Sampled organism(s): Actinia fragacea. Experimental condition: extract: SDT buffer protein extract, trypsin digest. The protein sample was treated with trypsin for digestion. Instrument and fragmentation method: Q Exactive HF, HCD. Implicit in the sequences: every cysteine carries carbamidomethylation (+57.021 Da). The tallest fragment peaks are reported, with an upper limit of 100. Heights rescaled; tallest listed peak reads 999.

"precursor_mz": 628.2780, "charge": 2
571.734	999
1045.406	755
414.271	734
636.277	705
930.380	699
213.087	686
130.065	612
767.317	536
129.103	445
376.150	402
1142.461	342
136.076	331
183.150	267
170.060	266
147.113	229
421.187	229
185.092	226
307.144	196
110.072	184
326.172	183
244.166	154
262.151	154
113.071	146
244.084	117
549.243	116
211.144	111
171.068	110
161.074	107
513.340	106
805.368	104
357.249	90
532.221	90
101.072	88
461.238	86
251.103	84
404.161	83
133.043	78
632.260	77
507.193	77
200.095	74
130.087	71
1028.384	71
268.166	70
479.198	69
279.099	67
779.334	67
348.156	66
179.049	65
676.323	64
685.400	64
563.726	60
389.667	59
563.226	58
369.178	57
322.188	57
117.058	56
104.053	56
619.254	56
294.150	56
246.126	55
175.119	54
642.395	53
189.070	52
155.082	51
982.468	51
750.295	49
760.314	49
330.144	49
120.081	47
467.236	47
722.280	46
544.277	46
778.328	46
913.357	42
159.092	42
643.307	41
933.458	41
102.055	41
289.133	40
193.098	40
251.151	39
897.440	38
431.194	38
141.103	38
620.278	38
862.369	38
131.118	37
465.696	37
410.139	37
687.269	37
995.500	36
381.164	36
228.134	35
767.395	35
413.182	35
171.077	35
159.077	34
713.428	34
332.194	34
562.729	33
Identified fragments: 147.113 y(1) +K, 307.144 y(2) +C, 421.187 y(3) +N, 549.243 y(4) +Q, 636.277 y(5) +S, 767.317 y(6) +M, 930.380 y(7) +Y, 465.696 y(7)²⁺, 1045.406 y(8) +D, 1142.461 y(9) +P, 571.734 y(9)²⁺, 211.144 b(2) +LP, 326.172 b(3) +D, 620.278 b(5) +YM, 129.103 y(1)-H2O, 130.087 y(1)-NH3, 289.133 y(2)-H2O, 404.161 y(3)-NH3, 532.221 y(4)-NH3, 619.254 y(5)-NH3, 750.295 y(6)-NH3, 913.357 y(7)-NH3, 1028.384 y(8)-NH3, 562.729 y(9)-H2O²⁺, 563.226 y(9)-NH3²⁺, 183.150 a(2), 185.092 int(PD-CO), 213.087 int(PD), 251.103 int(DY-CO), 279.099 int(DY), 330.144 int(SQN), 376.150 int(PDY), 410.139 int(DYM), 507.193 int(PDYM), 722.280 int(PDYMSQ), 101.072 immonium Q, 104.053 immonium M, 133.043 immonium C(cam), 136.076 immonium Y, 563.726 y(9)-NH3²⁺ 13C
Assignment: LPDYMSQNCK
How sure: almost certain
Modified residues: only the fixed ones
Molecular formula: C52H82N14O18S2
Bonds covered: 9 of 9
Protein match: Keratinocyte proline-rich protein-like isoform X1 (LOC116291104, A0A6P8HGJ1)
Observed mass: 1254.541 Da
Stretches of unproven order: none